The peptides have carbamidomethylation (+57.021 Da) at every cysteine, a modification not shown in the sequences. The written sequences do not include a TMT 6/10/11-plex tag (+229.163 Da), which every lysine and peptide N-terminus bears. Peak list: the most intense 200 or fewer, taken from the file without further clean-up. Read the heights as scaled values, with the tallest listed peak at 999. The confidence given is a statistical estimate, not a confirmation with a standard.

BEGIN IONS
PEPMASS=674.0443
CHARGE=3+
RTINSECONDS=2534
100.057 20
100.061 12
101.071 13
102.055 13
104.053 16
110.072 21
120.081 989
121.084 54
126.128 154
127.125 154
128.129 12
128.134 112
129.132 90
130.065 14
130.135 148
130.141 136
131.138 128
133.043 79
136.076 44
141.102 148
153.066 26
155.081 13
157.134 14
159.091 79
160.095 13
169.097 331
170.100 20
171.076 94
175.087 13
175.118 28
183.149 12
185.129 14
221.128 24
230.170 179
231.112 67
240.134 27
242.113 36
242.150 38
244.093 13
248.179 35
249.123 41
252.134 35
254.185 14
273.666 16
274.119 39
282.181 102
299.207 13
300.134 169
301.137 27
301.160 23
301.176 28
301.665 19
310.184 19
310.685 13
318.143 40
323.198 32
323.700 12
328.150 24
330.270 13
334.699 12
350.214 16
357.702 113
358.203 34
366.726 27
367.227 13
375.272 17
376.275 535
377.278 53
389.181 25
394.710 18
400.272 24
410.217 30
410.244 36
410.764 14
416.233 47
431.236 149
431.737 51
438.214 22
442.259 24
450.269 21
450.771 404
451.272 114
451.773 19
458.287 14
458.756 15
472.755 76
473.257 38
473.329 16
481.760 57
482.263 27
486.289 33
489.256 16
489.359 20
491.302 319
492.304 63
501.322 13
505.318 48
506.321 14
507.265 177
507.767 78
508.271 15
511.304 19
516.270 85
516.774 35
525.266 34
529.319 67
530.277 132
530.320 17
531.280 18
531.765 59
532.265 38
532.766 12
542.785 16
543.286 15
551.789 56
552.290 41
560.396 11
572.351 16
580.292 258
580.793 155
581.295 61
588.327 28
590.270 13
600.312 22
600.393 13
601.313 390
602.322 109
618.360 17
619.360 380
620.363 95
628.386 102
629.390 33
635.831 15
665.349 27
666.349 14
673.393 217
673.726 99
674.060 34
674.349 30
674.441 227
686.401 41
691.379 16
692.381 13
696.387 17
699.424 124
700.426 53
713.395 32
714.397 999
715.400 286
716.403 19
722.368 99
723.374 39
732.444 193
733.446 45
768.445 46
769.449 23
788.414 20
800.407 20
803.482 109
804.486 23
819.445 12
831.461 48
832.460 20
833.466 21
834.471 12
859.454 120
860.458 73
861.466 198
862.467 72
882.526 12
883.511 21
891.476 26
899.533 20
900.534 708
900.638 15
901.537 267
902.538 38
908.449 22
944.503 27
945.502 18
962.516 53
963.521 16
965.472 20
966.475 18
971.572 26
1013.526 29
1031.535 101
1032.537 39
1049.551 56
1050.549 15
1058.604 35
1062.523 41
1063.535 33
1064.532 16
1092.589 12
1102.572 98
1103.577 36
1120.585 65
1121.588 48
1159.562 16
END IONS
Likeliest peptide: NADAIFTSAPALQDK 99%
Formula: C84[13C]8H148N20[15N]2O28; Precursor error: +3.4 ppm; Share of listed intensity explained: 64%; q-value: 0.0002; Stretches of unproven order: N1-D3
Ion assignments:
101.071 → imm Q
120.081 → imm F
121.084 → imm F 13C
126.128 → reporter ion
127.125 → reporter ion
128.129 → reporter ion
128.134 → reporter ion
129.132 → reporter ion
130.135 → reporter ion
130.141 → reporter ion
131.138 → reporter ion
141.102 → AP-CO internal
157.134 → AI-CO internal
169.097 → AP internal
170.100 → AP internal 13C
185.129 → AI internal
221.128 → FT-CO internal
230.170 → whole tag
231.112 → FT-H2O internal
240.134 → APA internal
242.150 → LQ internal
244.093 → QD internal
249.123 → FT internal
282.181 → PAL internal
301.176 → y3-H2O 2+
310.184 → y3 2+
310.685 → y3 2+ 13C
366.726 → y4 2+
367.227 → y4 2+ 13C
376.275 → y1
377.278 → y1 13C
442.259 → y6-NH3 2+
450.771 → y6 2+
451.272 → y6 2+ 13C
451.773 → y6 2+ 13C2
486.289 → y7 2+
491.302 → y2
492.304 → y2 13C
525.266 → PALQD internal
530.277 → b3
531.280 → b3 13C
601.313 → b4
619.360 → y3
620.363 → y3 13C
686.401 → a5
696.387 → b5-H2O
714.397 → b5
715.400 → b5 13C
716.403 → b5 13C2
732.444 → y4
733.446 → y4 13C
803.482 → y5
804.486 → y5 13C
833.466 → a6
834.471 → a6 13C
861.466 → b6
862.467 → b6 13C
882.526 → y6-H2O
883.511 → y6-NH3
900.534 → y6
901.537 → y6 13C
902.538 → y6 13C2
944.503 → b7-H2O
945.502 → b7-H2O 13C
962.516 → b7
963.521 → b7 13C
971.572 → y7
1031.535 → b8-H2O
1032.537 → b8-H2O 13C
1049.551 → b8
1050.549 → b8 13C
1058.604 → y8
1092.589 → a9
1102.572 → b9-H2O
1103.577 → b9-H2O 13C
1120.585 → b9
1121.588 → b9 13C
Likely interfering peptide: ADLVACPPGWGCEK, charge 3, m/z 673.35; its peaks: b2 416.233, y2 505.318, b3 529.319, b4 628.386, y3 665.349, b5 699.424, y4 722.368, b6 859.454, y5 908.449, y6 965.472, y7 1062.523

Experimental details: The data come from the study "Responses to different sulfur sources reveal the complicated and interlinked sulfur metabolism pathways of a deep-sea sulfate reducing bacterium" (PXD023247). The sample derives from Oceanidesulfovibrio marinus. Sample details: run type: fraction series; strain: CS1; material: cells. Proteolysis: trypsin. Run on Q Exactive Plus, fragmented with HCD.